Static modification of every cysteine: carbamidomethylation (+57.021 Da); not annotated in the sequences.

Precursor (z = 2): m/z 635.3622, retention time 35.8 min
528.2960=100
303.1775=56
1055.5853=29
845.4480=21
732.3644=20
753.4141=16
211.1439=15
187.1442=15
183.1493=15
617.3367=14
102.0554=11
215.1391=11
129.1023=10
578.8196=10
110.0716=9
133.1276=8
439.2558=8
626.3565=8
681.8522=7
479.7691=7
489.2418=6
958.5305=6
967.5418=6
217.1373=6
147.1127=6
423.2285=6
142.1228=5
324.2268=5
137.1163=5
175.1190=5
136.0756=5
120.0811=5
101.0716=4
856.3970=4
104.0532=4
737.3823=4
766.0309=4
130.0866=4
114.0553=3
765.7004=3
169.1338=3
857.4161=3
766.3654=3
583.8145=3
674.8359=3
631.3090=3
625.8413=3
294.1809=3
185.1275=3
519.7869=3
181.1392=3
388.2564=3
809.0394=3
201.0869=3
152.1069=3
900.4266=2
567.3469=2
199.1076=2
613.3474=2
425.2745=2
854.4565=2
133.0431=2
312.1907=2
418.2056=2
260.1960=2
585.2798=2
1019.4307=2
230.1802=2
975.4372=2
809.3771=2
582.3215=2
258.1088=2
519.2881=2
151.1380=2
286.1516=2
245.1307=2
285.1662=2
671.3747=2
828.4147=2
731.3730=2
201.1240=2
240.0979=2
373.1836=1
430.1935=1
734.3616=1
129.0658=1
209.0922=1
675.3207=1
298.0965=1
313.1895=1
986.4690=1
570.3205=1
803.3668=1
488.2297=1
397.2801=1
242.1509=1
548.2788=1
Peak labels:
* 175.1190 = y1
* 303.1775 = y2
* 418.2056 = y3
* 489.2418 = y4
* 617.3367 = y5
* 732.3644 = y6
* 845.4480 = y7
* 423.2285 = y7 2+
* 958.5305 = y8
* 479.7691 = y8 2+
* 1055.5853 = y9
* 528.2960 = y9 2+
* 578.8196 = y10 2+
* 215.1391 = b2
* 312.1907 = b3
* 425.2745 = b4
* 967.5418 = b9
* 285.1662 = y2-H2O
* 286.1516 = y2-NH3
* 828.4147 = y7-NH3
* 519.2881 = y9-H2O 2+
* 519.7869 = y9-NH3 2+
* 294.1809 = b3-H2O
* 187.1442 = a2
* 397.2801 = a4
* 626.3565 = precursor-H2O 2+
* 183.1493 = int PL-CO
* 199.1076 = int TP
* 211.1439 = int PL
* 324.2268 = int PLL
* 430.1935 = int DKAD
* 439.2558 = int PLLD
* 567.3469 = int PLLDK
* 101.0716 = immonium Q
Peptide candidates:
- LTPLLDKADQR (high)
Modifications: none
Chemical formula: C55H96N16O18
Monoisotopic mass: 1268.7089 Da
Precursor error: +0.8 ppm
Cleavages seen: 10 of 10
From protein: Mediator of RNA polymerase II transcription subunit 24 (MED24, O75448)
Position in protein: 344-354
Organism: Homo sapiens
Neutral mass: 1268.710 Da
Residues whose order the peaks leave open: none

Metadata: The sample material stems from Homo sapiens. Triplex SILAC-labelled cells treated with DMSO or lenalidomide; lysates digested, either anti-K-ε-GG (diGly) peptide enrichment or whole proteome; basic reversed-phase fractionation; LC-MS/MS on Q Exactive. Enzymatic digestion was performed using trypsin. Dissociation method: HCD.